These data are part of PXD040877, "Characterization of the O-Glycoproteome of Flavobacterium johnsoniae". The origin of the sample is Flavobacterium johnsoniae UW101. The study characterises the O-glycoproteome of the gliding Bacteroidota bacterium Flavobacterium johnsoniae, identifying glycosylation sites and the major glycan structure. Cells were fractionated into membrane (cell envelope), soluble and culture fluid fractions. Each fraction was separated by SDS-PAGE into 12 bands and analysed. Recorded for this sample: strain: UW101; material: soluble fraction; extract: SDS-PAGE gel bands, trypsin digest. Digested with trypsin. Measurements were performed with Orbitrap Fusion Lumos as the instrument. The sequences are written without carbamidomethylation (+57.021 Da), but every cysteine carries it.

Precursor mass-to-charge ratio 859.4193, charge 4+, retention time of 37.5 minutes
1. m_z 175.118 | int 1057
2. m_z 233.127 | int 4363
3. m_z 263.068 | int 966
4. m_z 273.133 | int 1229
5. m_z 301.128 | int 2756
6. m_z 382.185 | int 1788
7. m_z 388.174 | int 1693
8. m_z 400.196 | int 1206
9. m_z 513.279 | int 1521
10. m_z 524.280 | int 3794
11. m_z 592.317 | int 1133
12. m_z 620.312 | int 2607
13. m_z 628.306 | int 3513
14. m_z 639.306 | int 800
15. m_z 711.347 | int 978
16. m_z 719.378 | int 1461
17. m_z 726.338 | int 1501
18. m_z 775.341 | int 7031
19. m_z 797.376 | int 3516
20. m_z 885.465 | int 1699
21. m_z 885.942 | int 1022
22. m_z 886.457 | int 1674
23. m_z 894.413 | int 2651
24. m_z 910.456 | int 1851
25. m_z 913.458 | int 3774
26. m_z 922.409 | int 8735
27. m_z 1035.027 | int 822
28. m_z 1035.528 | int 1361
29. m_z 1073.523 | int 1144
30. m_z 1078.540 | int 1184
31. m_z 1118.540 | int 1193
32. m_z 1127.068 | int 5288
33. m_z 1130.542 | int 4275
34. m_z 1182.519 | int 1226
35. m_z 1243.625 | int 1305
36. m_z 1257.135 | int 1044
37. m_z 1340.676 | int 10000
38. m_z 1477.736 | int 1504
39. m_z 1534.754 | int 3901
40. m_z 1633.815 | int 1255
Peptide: HYVLDM(+15.99)FPYPSGAGLHVGHPLGYIASDVYSR, secure, 99%
Modified residues: oxidation on M6
Chemical formula: C159H228N40O44S
Monoisotopic mass: 3433.6554 Da
Error: -2.1 ppm
Matched intensity: 82%
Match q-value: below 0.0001
Species: Flavobacterium johnsoniae
Neutral mass: 3433.648 Da
Stretches of unproven order: H1-Y2, P8-Y9, G12-L15, V28-S30
Marked peaks: 175.118: y1; 263.068: DM(+15.99) internal; 273.133: a2; 301.128: b2; 382.185: b3-18; 388.174: b6^2+; 400.196: b3; 513.279: b4; 524.280: y4; 628.306: b5; 639.306: y5; 711.347: b6-64; 726.338: y6; 775.341: b6; 797.376: y7; 885.942: y16^2+; 894.413: a7; 910.456: y8; 922.409: b7; 1035.027: y20^2+; 1035.528: y20^2+ isotope; 1073.523: y9; 1078.540: y21^2+; 1127.068: y22^2+; 1130.542: y10; 1182.519: b9; 1243.625: y11; 1257.135: y24^2+; 1340.676: y12; 1477.736: y13; 1534.754: y14; 1633.815: y15